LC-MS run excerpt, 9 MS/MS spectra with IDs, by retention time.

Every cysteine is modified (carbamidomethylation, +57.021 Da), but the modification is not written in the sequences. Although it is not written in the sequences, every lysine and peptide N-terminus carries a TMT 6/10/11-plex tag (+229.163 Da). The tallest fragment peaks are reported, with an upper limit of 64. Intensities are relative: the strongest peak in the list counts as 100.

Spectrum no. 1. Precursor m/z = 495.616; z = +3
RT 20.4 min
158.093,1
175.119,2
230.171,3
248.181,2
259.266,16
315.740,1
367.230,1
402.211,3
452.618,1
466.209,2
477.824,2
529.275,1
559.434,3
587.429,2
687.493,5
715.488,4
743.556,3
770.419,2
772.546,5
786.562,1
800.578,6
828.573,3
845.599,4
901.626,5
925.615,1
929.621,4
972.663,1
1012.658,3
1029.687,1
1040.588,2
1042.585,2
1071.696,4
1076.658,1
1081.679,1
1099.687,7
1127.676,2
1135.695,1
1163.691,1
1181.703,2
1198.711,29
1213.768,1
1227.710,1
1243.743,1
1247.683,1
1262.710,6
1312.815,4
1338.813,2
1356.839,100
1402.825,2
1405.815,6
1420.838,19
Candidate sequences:
#1 KQITM[Oxidation]SM[Oxidation]R (highly likely)
Annotation: {"b6-CH4SO": 1099.687, "a3": 800.578, "a4": 901.626, "a2": 687.493, "b4": 929.621, "b2": 715.488, "a1": 559.434, "b3": 828.573, "b5-CH4SO": 1012.658, "whole tag": 230.171, "y1": 175.119, "b1": 587.429, "b5": 1076.658, "y1-NH3": 158.093, "a6": 1135.695, "b6": 1163.691}

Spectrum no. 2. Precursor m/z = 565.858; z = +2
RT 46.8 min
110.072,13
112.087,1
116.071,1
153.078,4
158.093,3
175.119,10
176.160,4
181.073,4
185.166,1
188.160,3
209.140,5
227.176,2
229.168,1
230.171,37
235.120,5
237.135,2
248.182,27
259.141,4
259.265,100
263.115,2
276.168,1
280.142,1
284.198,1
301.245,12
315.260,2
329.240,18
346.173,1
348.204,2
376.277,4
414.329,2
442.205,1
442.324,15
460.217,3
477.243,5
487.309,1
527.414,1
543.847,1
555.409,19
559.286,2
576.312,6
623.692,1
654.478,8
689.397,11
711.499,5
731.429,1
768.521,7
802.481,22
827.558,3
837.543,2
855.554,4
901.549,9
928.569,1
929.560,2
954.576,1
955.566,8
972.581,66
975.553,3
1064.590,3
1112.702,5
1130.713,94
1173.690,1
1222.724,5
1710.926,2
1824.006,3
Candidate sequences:
#1 VILVGGSTR (almost certain)
Annotation: {"parent": 1130.713, "whole tag": 230.171, "y8": 802.481, "b3": 555.409, "b1": 329.240, "b2": 442.324, "a1": 301.245, "y7": 689.397, "y1": 175.119, "b4": 654.478, "b6": 768.521, "y6": 576.312, "y5": 477.243, "b5": 711.499, "b7": 855.554, "y2-NH3": 259.141, "y1-NH3": 158.093, "y5-NH3": 460.217, "a7": 827.558, "y6-NH3": 559.286, "b7-H2O": 837.543, "a2": 414.329, "y3-NH3": 346.173, "a3": 527.414, "y2": 276.168, "immonium R-NH3": 112.087}

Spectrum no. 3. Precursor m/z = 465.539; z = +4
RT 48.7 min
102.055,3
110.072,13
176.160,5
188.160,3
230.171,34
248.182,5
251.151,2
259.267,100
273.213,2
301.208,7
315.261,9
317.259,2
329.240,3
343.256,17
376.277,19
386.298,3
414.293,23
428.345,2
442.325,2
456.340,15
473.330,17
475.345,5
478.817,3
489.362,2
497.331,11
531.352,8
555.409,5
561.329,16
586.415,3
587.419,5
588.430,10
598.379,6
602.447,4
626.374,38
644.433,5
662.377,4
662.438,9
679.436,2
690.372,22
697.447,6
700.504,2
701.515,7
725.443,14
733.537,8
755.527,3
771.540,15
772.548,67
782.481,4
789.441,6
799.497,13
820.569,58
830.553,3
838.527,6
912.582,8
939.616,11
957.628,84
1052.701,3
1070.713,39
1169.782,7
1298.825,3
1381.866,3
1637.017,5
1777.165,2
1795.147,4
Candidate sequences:
#1 ALM[Oxidation]EVLHSKK (almost certain)
Annotation: {"y4": 957.628, "y3": 820.569, "y5": 1070.713, "b4-CH4SO": 626.374, "whole tag": 230.171, "b2": 414.293, "b4": 690.372, "y1": 376.277, "b3": 561.329, "b5-CH4SO": 725.443, "immonium H": 110.072, "y4-H2O": 939.616, "b3-CH4SO": 497.331, "y2": 733.537, "b1": 301.208, "y6": 1169.782, "b5": 789.441, "b6-CH4SO": 838.527, "a4": 662.377, "y7": 1298.825, "y5-H2O": 1052.701, "a2": 386.298, "immonium E": 102.055, "y8-CH4SO": 1381.866, "a1": 273.213}

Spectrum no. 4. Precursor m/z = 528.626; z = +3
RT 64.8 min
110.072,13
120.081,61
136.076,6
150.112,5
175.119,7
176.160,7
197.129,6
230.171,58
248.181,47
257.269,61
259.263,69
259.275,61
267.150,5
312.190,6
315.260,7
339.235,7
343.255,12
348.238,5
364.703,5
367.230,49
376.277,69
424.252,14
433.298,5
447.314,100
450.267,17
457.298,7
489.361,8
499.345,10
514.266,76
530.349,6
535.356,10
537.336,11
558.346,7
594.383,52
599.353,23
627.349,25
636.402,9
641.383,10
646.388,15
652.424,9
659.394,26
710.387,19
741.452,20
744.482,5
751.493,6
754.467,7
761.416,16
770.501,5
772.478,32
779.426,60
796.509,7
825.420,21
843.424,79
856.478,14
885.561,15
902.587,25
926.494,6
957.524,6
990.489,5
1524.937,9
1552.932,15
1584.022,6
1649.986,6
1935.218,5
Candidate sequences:
#1 HM[Oxidation]LTDFFAK (almost certain)
Annotation: {"y2": 447.314, "b5": 843.424, "b2": 514.266, "y1": 376.277, "immonium F": 120.081, "b5-CH4SO": 779.426, "whole tag": 230.171, "y3": 594.383, "b1": 367.230, "b3": 627.349, "a3": 599.353, "b5-H2O": 825.420, "y4": 741.452, "b4-H2O": 710.387, "b2-CH4SO": 450.267, "y5": 856.478, "immonium H": 110.072, "a1": 339.235, "y6": 957.524, "b6-CH4SO": 926.494, "b6": 990.489, "b4²⁺": 364.703}
Probable second peptide in the scan: GHIVPVVYLK, charge 3, m/z 528.34; its peaks: b2 424.252, y2 489.361, b3 537.336, b4 636.402, y3 652.424, y4 751.493

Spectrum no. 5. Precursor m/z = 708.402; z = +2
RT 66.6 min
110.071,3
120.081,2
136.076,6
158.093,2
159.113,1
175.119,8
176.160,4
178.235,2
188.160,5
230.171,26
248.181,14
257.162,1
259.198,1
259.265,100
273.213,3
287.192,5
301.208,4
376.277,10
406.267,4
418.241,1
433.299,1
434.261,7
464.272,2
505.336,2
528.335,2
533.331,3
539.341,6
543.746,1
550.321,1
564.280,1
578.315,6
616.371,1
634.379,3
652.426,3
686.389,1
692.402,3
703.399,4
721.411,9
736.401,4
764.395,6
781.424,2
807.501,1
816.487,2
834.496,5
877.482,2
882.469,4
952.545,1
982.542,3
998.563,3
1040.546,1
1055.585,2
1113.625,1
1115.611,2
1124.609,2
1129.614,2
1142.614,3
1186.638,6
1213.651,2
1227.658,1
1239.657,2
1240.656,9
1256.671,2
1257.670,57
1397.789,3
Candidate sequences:
#1 GFVTSLYGSVR via the M+1 peak (highly likely)
Annotation: {"whole tag": 230.171, "b5": 721.411, "y1": 175.119, "b2": 434.261, "y7-NH3": 764.395, "immonium Y": 136.076, "b6": 834.496, "b1": 287.192, "a2": 406.267, "y8": 882.469, "b5-H2O": 703.399, "b3": 533.331, "b4": 634.379, "y1-NH3": 158.093, "y7": 781.424, "immonium F": 120.081, "b6-H2O": 816.487, "a3": 505.336, "y5-NH3": 564.280, "a1": 259.198, "y4": 418.241, "y2-NH3": 257.162, "b4-H2O": 616.371}

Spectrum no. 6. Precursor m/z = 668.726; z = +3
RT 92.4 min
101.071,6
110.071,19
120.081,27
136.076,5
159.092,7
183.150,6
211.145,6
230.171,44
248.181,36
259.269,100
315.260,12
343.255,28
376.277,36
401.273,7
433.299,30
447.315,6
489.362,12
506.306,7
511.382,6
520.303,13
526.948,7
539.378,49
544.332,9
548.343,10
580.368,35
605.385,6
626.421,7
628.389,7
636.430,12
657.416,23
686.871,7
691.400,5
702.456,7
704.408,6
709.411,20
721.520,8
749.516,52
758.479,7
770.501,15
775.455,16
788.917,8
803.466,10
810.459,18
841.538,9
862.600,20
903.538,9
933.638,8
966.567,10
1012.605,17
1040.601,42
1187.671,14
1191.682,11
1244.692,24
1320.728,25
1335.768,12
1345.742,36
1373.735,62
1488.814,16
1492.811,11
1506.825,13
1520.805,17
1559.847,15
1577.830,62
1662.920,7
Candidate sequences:
#1 IPVPLLANM[Oxidation]TEFGK (almost certain)
Annotation: {"b5": 749.516, "b3": 539.378, "whole tag": 230.171, "y1": 376.277, "y3": 580.368, "y2": 433.299, "b1": 343.255, "immonium F": 120.081, "b6": 862.600, "y4": 709.411, "y5": 810.459, "a1": 315.260, "b4": 636.430, "a5": 721.520, "b7": 933.638, "a3": 511.382, "y4-H2O": 691.400}

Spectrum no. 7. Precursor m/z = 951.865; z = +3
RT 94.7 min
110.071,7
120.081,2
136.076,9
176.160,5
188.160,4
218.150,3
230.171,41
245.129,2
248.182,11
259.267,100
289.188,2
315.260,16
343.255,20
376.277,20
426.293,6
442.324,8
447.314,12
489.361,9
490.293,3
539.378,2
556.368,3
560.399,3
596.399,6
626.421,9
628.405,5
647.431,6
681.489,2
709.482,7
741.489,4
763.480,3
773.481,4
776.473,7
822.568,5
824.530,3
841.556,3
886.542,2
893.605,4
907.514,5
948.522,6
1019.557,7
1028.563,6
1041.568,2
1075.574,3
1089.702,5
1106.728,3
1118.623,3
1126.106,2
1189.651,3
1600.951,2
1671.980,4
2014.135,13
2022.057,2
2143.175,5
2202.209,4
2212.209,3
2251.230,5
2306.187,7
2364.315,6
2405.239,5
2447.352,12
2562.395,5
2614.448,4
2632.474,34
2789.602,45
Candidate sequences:
#1 LM[Oxidation]LGILAGRPFYSAVAGDESIAK (almost certain)
Annotation: {"whole tag": 230.171, "y1": 376.277, "b1": 343.255, "a1": 315.260, "b18-CH4SO": 2014.135, "y2": 447.314, "y22-CH4SO": 2447.352, "immonium Y": 136.076, "y8": 1019.557, "y5": 776.473, "b5-CH4SO": 709.482, "b2-CH4SO": 426.293, "y21": 2364.315, "y7": 948.522, "y4": 647.431, "b4-CH4SO": 596.399, "b19-CH4SO": 2143.175, "y20": 2251.230, "b6-CH4SO": 822.568, "b14-CH4SO": 1671.980, "b7-CH4SO": 893.605, "b5": 773.481, "y9": 1118.623, "b9-CH4SO": 1106.728, "b2": 490.293, "y3": 560.399, "immonium F": 120.081, "b3-CH4SO": 539.378, "b13-CH4SO": 1600.951}

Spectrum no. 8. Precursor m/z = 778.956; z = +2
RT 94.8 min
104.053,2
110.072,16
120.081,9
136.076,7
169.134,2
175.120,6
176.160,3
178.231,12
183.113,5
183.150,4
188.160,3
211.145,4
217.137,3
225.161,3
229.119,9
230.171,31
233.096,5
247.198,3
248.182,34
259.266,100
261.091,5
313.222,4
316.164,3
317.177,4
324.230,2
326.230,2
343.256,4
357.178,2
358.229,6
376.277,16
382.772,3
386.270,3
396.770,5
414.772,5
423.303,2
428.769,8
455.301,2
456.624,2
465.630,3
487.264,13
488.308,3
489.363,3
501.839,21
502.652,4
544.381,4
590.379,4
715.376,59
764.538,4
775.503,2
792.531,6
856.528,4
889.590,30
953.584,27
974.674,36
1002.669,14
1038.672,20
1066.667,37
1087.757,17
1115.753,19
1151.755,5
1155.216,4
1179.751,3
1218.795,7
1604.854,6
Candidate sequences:
#1 RPM[Oxidation]ILPIIMEV (highly likely)
Annotation: {"b7": 1066.667, "whole tag": 230.171, "b6": 953.584, "a7": 1038.672, "b8-CH4SO": 1115.753, "b7-CH4SO": 1002.669, "y2-H2O": 229.119, "b5²⁺": 428.769, "b5-CH4SO": 792.531, "a8": 1151.755, "b8²⁺": 590.379, "b5": 856.528, "b8": 1179.751, "b1": 386.270, "immonium M": 104.053}

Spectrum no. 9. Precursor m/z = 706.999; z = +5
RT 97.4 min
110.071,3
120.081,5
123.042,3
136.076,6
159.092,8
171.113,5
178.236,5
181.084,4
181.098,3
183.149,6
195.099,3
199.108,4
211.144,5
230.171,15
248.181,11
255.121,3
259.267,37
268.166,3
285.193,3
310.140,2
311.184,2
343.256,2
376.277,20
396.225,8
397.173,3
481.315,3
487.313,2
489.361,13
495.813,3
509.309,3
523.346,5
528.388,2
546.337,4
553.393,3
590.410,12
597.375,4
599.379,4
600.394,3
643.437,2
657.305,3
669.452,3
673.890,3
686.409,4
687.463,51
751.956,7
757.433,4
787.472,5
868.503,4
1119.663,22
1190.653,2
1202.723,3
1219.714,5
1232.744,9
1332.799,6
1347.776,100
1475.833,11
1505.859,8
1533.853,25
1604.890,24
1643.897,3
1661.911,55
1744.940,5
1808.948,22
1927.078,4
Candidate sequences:
#1 KFQAGELDWAGM[Oxidation]PLGQLPTESLPTLK (highly likely)
Annotation: {"b8": 1347.776, "b11": 1661.911, "y4": 687.463, "b9": 1533.853, "b10": 1604.890, "b12": 1808.948, "b6": 1119.663, "y1": 376.277, "whole tag": 230.171, "y2": 489.361, "y3": 590.410, "b7": 1232.744, "immonium W": 159.092, "a9": 1505.859, "internal PLGQ": 396.225, "internal PL-CO": 183.149, "b12-CH4SO": 1744.940, "immonium F": 120.081, "internal PL": 211.144, "internal LG": 171.113, "internal PT": 199.108, "y16": 1927.078, "internal PLGQL": 509.309, "internal PLG": 268.166, "internal PT-H2O": 181.098, "y4-H2O": 669.452, "b11-H2O": 1643.897, "b5²⁺": 495.813}

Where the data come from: Taxonomy: Bacillus subtilis PY79. Recorded for this sample: strain: PY79; material: mature spores; extract: high pH reversed-phase peptide fraction; fraction: 7. Proteins were proteolysed with trypsin. Instrument of acquisition: Orbitrap Fusion.